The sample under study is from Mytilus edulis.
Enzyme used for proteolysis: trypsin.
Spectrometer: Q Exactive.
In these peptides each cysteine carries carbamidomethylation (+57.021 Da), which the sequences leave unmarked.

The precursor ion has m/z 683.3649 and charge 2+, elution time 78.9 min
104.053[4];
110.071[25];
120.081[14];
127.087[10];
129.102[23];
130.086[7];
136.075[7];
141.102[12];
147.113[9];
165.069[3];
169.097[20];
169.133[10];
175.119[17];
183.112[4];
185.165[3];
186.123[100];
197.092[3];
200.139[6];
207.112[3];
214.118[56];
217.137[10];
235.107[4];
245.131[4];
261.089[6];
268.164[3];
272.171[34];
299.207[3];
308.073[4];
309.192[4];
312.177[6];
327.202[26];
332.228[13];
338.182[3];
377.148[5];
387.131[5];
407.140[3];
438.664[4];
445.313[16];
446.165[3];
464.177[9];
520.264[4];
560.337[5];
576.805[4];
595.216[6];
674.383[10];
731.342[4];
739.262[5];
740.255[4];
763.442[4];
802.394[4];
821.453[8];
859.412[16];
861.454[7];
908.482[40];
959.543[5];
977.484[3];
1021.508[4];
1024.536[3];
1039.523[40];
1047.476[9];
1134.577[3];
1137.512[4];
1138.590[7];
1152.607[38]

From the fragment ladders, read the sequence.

For precursor m/z 683.3649 and charge 2+: neutral mass 1364.715 Da.

y series (read from the C-terminus; start 19.018, water plus a proton):
y1 147.113: +128.095 = K
y3 332.228: +185.115 = possibly G + K (order not shown)
y4 445.313: +113.085 = L/I
y5 560.337: +115.024 = D
y6 674.383: +114.046 = N
y7 821.453: +147.070 = F
y8 908.482: +87.029 = S
y9 1039.523: +131.041 = M
y10 1152.607: +113.084 = L/I
From the last y ion up to MH+: 213.12 = possibly G + R, or N + V (order not shown)

b series read N-terminus first; origin at a proton (1.007):
b2 214.118: +213.111 = possibly G + R, or N + V (order not shown)
b3 327.202: +113.084 = L/I

Together the steps give <gap 213.111>LMSFNDL<gap 185.115>K, with each open stretch written as its mass. Read L as L or I.

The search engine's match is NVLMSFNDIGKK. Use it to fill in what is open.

213.111: NV, 213.111 by calculation
185.115: GK, 185.116 by calculation
Total: 1364.712 Da calculated, 1364.715 Da from the precursor.

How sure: secure
Assigned peaks: 104.053 (M immonium) | 120.081 (F immonium) | 129.102 (y1-18) | 130.086 (y1-17) | 147.113 (y1) | 186.123 (a2) | 197.092 (b2-17) | 207.112 (SF-28 internal) | 214.118 (b2) | 217.137 (LM-28 internal) | 235.107 (SF internal) | 245.131 (LM internal) | 299.207 (a3) | 309.192 (b3-18) | 327.202 (b3) | 332.228 (y3) | 377.148 (FND internal) | 445.313 (y4) | 464.177 (SFND internal) | 520.264 (y9^2+) | 560.337 (y5) | 576.805 (y10^2+) | 674.383 (y6) | 821.453 (y7) | 908.482 (y8) | 1021.508 (y9-18) | 1039.523 (y9) | 1152.607 (y10)